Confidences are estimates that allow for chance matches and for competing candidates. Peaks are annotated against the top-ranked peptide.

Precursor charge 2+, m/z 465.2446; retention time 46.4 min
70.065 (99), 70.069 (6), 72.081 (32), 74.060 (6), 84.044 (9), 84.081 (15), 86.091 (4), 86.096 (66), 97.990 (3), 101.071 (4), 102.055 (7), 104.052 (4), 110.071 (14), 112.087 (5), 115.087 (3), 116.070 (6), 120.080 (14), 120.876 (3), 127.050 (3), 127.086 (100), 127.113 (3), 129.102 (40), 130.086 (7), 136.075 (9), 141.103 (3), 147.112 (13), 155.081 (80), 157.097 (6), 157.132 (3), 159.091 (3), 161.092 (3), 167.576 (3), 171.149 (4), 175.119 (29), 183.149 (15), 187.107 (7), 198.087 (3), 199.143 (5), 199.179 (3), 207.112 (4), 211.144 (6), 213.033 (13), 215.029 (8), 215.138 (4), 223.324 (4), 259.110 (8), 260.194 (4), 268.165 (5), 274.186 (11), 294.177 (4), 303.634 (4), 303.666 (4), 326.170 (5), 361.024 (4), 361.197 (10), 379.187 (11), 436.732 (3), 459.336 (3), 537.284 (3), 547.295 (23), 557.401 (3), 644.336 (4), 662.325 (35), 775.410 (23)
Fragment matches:
a2+	127.086
imm(P)	70.065
b2+	155.081
imm(L/I)	86.096
y4+	662.325
y1+	175.119
y3+	547.295
y5+	775.410
int PL-CO	183.149
y2+	361.197
int PL	211.144
b3+	268.165
imm(R-NH3)	112.087
int PLD	326.170
y6++	436.732
imm(W)	159.091
Top candidate: GPLDK[+58.0055]WR
Probability correct: 75%
Not ruled out: something else 25%

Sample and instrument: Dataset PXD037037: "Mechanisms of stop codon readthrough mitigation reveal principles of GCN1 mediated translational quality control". The study covers Caenorhabditis elegans and Homo sapiens. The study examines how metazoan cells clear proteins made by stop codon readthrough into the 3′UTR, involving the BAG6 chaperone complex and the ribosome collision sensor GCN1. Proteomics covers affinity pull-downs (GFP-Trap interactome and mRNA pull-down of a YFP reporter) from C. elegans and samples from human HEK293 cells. Digestion of the proteins employed trypsin. Which instrument and fragmentation? Q Exactive HF and HCD.